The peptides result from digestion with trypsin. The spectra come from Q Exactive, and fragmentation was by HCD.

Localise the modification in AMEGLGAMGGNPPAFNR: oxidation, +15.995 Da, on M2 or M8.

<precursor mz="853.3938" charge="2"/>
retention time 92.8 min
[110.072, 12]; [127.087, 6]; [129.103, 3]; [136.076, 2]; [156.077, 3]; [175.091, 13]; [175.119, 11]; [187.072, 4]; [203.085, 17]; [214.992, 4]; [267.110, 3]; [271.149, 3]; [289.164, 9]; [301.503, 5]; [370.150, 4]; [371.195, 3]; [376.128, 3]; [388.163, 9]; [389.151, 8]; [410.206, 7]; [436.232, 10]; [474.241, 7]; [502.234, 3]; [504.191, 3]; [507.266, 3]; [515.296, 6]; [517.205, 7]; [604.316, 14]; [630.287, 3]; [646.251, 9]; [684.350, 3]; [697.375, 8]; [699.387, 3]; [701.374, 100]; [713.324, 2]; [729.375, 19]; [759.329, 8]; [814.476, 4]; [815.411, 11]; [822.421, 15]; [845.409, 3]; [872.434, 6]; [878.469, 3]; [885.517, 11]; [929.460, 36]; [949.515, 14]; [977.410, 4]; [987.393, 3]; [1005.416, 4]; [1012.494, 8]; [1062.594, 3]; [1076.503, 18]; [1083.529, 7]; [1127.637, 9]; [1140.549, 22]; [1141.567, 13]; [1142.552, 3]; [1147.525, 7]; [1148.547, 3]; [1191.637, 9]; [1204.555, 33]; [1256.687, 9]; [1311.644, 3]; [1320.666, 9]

A fit to b2 at 203.085, y10 at 1076.503 and y12 at 1204.555 is obtained with M8 and not with M2. It sits on M8: AMEGLGAM(ox)GGNPPAFNR.

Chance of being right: 0.99
Assigned peaks: 701.374 -> y6 | 929.460 -> y9 | 1204.555 -> y12 | 1140.549 -> y12-64 | 1076.503 -> y10 | 203.085 -> b2 | 604.316 -> y5 | 175.091 -> a2 | 175.119 -> y1 | 815.411 -> y7 | 436.232 -> y3 | 289.164 -> y2 | 1012.494 -> y10-64 | 389.151 -> b4 | 759.329 -> b8-18 | 474.241 -> a5 | 1147.525 -> y11 | 1083.529 -> y11-64 | 872.434 -> y8 | 1005.416 -> b11 | 187.072 -> internal EG | 630.287 -> b7 | 684.350 -> y6-17 | 376.128 -> internal M(ox)GGN | 271.149 -> y2-18 | 502.234 -> b5 | 987.393 -> b11-18 | 507.266 -> y4